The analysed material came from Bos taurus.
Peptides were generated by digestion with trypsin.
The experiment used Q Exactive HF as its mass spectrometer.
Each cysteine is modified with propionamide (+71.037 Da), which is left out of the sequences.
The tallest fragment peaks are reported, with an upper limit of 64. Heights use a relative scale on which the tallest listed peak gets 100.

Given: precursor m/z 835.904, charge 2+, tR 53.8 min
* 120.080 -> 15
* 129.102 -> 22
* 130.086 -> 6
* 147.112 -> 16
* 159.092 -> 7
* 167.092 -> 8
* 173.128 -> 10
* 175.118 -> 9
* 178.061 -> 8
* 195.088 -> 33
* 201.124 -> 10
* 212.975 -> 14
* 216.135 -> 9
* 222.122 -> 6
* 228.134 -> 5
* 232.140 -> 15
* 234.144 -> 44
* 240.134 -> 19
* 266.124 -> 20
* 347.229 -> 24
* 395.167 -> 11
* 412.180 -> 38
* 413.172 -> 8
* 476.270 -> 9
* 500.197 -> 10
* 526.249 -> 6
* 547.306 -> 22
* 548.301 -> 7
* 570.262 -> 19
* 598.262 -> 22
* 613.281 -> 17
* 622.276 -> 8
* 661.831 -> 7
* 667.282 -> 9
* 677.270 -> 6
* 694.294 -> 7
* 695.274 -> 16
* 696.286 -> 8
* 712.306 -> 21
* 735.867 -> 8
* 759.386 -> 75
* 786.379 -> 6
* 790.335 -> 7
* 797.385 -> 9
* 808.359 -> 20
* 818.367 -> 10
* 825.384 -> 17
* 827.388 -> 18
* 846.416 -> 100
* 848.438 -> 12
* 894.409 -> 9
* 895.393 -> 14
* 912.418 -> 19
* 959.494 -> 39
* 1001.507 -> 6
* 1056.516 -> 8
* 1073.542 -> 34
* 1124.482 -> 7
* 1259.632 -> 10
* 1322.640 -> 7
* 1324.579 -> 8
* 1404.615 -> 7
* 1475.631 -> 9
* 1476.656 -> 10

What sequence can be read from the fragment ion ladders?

The neutral mass of the precursor (m/z 835.904, 2+) is 1669.793 Da.

y ladder, read from the C-terminal end, beginning with water plus a proton (19.018):
y1 147.112: +128.094 = K
y2 234.144: +87.032 = S
y3 347.229: +113.085 = L/I
y4 476.270: +129.041 = E
y5 547.306: +71.036 = A
y7 759.386: +212.080 = possibly D + P (order not shown)
y8 846.416: +87.030 = S
y9 959.494: +113.078 = L/I
y10 1073.542: +114.048 = N
y11 1259.632: +186.090 = W
MH+ minus the last y ion: 411.17 = a gap of unknown composition

b series, read from the N-terminus, beginning at a proton (1.007):
b(n) 240.134: +239.127 = a gap of unknown composition
b(n) 412.180: +172.046 = possibly D + G (order not shown)
b(n) 598.262: +186.082 = W
b(n) 712.306: +114.044 = N
b(n) 825.384: +113.078 = L/I
b(n) 912.418: +87.034 = S
b(n) 1324.579: +412.161 = a gap of unknown composition
(MH+ - H2O) less the final b ion: 328.21 = a gap of unknown composition

Reading, N- to C-terminus: {239.127}{172.046}WNLS{212.080}AELSK (unresolved stretches are given as masses). L = Leu or Ile.

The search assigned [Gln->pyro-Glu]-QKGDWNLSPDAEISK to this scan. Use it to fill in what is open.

[Gln->pyro-Glu]-QK weighs 239.127, for the gap of 239.127.
GD weighs 172.048, for the gap of 172.046.
PD weighs 212.080, for the gap of 212.080.
Whole peptide: calculated 1669.795 Da, measured 1669.793.

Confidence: 0.99
Peak assignments: {"846.42": "y8", "759.39": "y7", "234.14": "y2", "959.49": "y9", "412.18": "b4", "1073.54": "y10", "347.23": "y3", "129.10": "y1-H2O", "547.31": "y5", "598.26": "b5", "712.31": "b6", "808.36": "b7-NH3", "570.26": "a5", "240.13": "b2", "912.42": "b8", "827.39": "prec-NH3(2+)", "825.38": "b7", "613.28": "internal-PDAEIS", "695.27": "b6-NH3", "147.11": "y1", "895.39": "b8-NH3", "201.12": "internal-LS", "1259.63": "y11", "173.13": "internal-LS-CO", "894.41": "b8-H2O", "216.14": "y2-H2O", "476.27": "y4", "1324.58": "b12", "1056.52": "y10-NH3", "159.09": "imm. W", "694.29": "b6-H2O", "526.25": "internal-PDAEI", "222.12": "b2-H2O", "130.09": "y1-NH3", "228.13": "internal-NL"}